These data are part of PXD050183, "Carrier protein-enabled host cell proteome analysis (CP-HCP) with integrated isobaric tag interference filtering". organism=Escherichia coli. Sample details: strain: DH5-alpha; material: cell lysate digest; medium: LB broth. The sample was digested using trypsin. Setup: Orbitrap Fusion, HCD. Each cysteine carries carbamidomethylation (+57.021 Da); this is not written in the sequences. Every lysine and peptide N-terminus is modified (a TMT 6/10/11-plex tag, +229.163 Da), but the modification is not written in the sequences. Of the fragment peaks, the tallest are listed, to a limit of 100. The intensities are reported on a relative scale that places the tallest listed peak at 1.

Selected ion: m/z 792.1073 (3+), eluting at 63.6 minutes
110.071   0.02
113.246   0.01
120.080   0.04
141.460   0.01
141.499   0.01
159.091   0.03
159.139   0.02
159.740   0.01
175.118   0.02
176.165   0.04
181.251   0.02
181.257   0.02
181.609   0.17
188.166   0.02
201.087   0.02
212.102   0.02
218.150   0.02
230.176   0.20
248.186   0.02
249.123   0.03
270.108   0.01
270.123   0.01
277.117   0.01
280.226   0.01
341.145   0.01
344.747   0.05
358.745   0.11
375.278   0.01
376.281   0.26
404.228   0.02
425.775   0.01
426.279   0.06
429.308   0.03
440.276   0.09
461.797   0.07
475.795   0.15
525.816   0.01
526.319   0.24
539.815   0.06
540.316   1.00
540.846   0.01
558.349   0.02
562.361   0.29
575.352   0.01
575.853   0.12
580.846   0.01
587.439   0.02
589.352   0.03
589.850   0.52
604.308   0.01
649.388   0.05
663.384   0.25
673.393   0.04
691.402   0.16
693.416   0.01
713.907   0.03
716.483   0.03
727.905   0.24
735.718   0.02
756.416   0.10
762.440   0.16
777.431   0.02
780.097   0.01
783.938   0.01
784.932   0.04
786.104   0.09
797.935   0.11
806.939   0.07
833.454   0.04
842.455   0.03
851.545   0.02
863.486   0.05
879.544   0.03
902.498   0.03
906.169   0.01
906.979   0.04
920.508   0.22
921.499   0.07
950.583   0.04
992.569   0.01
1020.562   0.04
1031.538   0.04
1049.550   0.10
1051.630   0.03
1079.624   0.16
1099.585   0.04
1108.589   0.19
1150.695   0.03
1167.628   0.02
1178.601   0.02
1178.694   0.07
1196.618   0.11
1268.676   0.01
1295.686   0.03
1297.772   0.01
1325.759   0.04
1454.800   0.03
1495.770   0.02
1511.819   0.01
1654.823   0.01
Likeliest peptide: KEYAEVFEGTAEWK
Estimated confidence: 0.99
Elemental formula: C102[13C]12H171N20[15N]3O31; Calculated mass: 2373.2825 Da; Error: +7.4 ppm; Intensity explained: 70%; Bonds covered: 13 of 13; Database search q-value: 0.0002; Protein: Aconitate hydratase A (acnA, P25516); Protein positions: 608-621; Measured neutral mass: 2373.300 Da
Fragment matches: b(5)^2+ (540.32) | b(6)^2+ (589.85) | y(2) (562.36) | y(1) (376.28) | b(7)^2+ (663.38) | b(8)^2+ (727.91) | y(6) (920.51) | y(4) (762.44) | y(3) (691.40) | b(5) (1079.62) | b(4)^2+ (475.80) | b(2)^2+ (358.75) | y(8) (1196.62) | b(10)-18^2+ (797.94) | b(9)^2+ (756.42) | y(7) (1049.55) | b(3)^2+ (440.28) | p-18^3+ (786.10) | b(6) (1178.69) | b(10)^2+ (806.94) | y(5) (863.49) | b(11)-18^2+ (833.45) | y(3)-18 (673.39) | b(4) (950.58) | Imm-F (120.08) | b(7) (1325.76) | b(12)^2+ (906.98) | y(7)-18 (1031.54) | b(3) (879.54) | a(5) (1051.63) | y(9) (1295.69) | a(6) (1150.70) | b(11)^2+ (842.46) | b(2) (716.48) | b(8) (1454.80) | Imm-W (159.09) | y(6)-18 (902.50) | b(1) (587.44) | y(8)-18 (1178.60) | a(3) (851.55) | internal-AE (201.09) | y(11) (1495.77) | a(7) (1297.77) | b(9) (1511.82) | b(6)-18^2+ (580.85)